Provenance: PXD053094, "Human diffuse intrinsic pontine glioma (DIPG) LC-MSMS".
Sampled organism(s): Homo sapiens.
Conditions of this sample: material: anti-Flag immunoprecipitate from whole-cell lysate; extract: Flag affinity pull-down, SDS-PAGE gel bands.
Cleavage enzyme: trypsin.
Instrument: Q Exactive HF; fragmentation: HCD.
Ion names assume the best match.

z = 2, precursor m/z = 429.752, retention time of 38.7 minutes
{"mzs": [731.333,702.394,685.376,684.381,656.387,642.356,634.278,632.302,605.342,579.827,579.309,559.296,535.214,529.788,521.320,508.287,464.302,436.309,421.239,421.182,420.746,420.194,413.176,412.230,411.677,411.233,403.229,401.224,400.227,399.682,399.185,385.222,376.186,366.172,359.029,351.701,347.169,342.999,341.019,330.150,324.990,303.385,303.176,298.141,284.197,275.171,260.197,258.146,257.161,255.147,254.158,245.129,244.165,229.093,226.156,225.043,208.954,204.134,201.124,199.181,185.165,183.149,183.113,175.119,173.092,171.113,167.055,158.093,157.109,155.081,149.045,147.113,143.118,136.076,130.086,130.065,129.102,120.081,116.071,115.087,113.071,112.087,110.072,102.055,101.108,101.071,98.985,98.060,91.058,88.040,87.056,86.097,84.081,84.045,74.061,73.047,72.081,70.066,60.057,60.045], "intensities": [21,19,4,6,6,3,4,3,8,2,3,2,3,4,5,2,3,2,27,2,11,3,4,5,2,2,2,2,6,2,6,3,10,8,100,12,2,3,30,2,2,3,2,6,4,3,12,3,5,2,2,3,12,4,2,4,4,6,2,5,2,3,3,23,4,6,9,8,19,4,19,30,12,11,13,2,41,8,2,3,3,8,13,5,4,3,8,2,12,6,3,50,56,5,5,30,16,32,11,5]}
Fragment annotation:
175.12  y1
508.29  y4
605.34  y5
303.18  y5²⁺
702.39  y6
351.70  y6²⁺
254.16  b2
464.30  b4
521.32  b5
684.38  b6
157.11  y1-H2O
158.09  y1-NH3
685.38  y6-NH3
656.39  a6
420.75  prec-H2O²⁺
421.24  prec-NH3²⁺
70.07  imm P
86.10  imm L/I
112.09  imm R-NH3
136.08  imm Y
Possible peptides: {"RPPIGYR": "high, 99%"}
Elemental formula: C39H63N13O9; Calculated monoisotopic mass: 857.4872 Da; Explained intensity: 28%; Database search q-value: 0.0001; Protein's organism: Homo sapiens; Measured neutral mass: 857.489 Da; Order not shown by the fragments: none